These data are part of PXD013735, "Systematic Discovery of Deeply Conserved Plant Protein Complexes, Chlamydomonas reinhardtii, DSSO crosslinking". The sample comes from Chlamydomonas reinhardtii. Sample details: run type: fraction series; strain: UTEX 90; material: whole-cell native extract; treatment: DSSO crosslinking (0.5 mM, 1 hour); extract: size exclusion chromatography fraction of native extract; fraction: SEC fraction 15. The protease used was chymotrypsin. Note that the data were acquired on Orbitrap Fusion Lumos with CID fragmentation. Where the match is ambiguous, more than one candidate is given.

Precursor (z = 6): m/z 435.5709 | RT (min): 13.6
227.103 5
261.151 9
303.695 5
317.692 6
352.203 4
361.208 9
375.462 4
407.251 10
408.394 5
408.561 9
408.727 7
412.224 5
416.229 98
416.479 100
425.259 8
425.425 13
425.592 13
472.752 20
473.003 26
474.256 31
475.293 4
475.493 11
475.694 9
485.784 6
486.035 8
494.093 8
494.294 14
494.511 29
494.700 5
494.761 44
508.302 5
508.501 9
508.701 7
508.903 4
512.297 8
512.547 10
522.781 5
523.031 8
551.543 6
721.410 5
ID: RLHNLSPEPGSRRDEKRKGRGY
Conf.: very likely, 90%
Not ruled out: none in contention
Monoisotopic mass: 2607.3854 Da | Error: -1.4 ppm | Bonds covered: 6 of 21 | Protein match: Large ribosomal subunit protein uL15/eL18 domain-containing protein (CHLRE_14g612450v5, A0A2K3CXF2) | Position in protein: 33-54 | Organism: Chlamydomonas reinhardtii | Neutral mass: 2607.382 Da | Stretches of unproven order: R1-H3, P7-E8, G10-Y22
Peak assignments: 261.15 = b4++, 317.69 = b5++, 352.20 = b6-H2O++, 361.21 = b6++, 407.25 = b3, 474.26 = b8++, 522.78 = b9++, 721.41 = b6